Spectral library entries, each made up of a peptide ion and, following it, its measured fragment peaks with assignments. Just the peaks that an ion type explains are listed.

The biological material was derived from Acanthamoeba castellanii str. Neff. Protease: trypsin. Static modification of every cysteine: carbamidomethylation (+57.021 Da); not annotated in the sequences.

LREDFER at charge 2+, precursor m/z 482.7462
102.055 1 Imm-E
112.087 2 Imm-R-NH3
120.081 2 Imm-F
158.093 2 y1-NH3
175.119 9 y1
253.166 3 b2-NH3
451.230 8 y3
514.263 10 b4
566.258 2 y4
633.333 1 a5
661.331 4 b5
677.286 1 y5-H2O
695.299 6 y5
762.379 4 a6
790.373 8 b6
834.375 6 y6-NH3
964.485 100 p
Estimated probability: 99%

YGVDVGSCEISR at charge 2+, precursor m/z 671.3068
136.076 32 Imm-Y
175.119 9 y1
221.092 22 b2
262.150 4 y2
272.124 6 int(GVD)
320.160 5 b3
435.187 24 b4
664.307 6 y5
751.337 12 y6
808.361 100 y7
907.427 35 y8
1022.456 64 y9
Estimated probability: 99%

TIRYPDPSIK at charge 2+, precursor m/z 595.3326
129.102 20 y1-H2O
130.086 8 y1-NH3
136.076 6 Imm-Y
147.113 14 y1
187.144 3 a2
215.139 2 b2
260.197 10 y2
280.165 4 int(PSI-H2O)
298.177 2 int(PSI)
329.218 3 y3-H2O
347.228 4 y3
371.239 4 b3
426.271 5 y4-H2O
444.281 55 y4
746.383 100 b6
902.467 2 a8
912.456 10 b8-H2O
930.473 10 b8
1015.559 7 a9
1043.542 5 b9
1189.649 21 p
Estimated probability: 99%